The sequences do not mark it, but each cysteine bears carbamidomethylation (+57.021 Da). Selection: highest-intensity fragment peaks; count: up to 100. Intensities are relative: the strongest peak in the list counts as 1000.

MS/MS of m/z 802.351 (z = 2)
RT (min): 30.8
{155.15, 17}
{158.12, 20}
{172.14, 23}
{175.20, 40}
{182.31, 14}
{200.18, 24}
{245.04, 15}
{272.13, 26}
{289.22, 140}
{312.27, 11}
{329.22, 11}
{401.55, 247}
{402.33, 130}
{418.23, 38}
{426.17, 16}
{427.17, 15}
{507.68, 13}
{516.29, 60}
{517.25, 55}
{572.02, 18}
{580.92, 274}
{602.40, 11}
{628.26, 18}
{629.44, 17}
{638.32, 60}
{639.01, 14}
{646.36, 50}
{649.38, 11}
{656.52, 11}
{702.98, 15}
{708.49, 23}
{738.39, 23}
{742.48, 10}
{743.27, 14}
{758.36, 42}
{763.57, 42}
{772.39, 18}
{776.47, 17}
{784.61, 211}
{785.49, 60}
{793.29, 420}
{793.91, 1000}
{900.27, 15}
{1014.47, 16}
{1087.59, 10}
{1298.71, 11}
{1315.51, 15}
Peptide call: QAEDENDREVEGGR [99%]
Elemental formula: C61H98N22O29
Monoisotopic mass: 1602.6870 Da
Cleavages seen: 10 of 13
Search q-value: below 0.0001
Measured neutral mass: 1602.687 Da
Fragment matches: 158.12 [y1-NH3], 172.14 [a2], 175.20 [y1], 200.18 [b2], 272.13 [y3-NH3], 289.22 [y3], 329.22 [b3], 401.55 [y7(2+)], 418.23 [y4], 516.29 [y9(2+)], 580.92 [y10(2+)], 638.32 [y11(2+)], 646.36 [y6], 738.39 [y13(2+)], 793.29 [parent-H2O(2+)]

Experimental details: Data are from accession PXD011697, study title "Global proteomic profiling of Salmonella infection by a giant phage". Source organism: Salmonella phage SPN3US. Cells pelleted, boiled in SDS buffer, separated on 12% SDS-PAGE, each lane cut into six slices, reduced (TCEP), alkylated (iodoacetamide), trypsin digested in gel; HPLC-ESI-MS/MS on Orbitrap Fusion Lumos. The sample: material: cells; medium: M9CA medium with glucose. Peptides were produced with trypsin as the protease. Mass spectrometer: Orbitrap Fusion Lumos. MS2 resolution: low (0.5 m/z tolerance).